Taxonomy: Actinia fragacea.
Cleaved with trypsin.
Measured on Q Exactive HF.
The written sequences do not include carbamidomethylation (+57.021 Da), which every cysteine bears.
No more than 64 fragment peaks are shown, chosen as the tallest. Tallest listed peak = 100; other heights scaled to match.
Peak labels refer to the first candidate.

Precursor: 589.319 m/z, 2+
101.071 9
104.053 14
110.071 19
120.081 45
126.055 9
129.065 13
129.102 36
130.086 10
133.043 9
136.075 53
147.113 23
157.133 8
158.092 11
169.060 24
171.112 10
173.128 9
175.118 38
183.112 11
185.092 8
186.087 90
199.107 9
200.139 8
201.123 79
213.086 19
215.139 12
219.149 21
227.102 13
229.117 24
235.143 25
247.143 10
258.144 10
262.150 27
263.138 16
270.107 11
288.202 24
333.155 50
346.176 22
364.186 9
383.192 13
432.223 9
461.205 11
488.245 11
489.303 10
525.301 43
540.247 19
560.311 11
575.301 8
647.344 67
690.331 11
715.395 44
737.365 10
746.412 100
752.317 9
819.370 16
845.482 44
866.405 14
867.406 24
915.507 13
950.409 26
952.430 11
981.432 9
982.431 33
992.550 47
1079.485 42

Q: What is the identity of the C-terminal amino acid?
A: Arginine, i.e. R.

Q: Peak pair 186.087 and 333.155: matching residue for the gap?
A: A residue mass of 147.068, that of phenylalanine (F), matches the observed gap of 147.068.

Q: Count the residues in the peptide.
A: It has 11 residues.

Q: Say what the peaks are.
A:
Q immonium: 101.071
F immonium: 120.081
a2+: 158.092
b2-NH3+: 169.060
y1+: 175.118
b2+: 186.087
b3+: 333.155
b4+: 432.223
y5+: 560.311
y6+: 647.344
y7+: 746.412
y8+: 845.482
y9+: 992.550

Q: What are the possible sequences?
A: GQFVVSTLGNR, 99%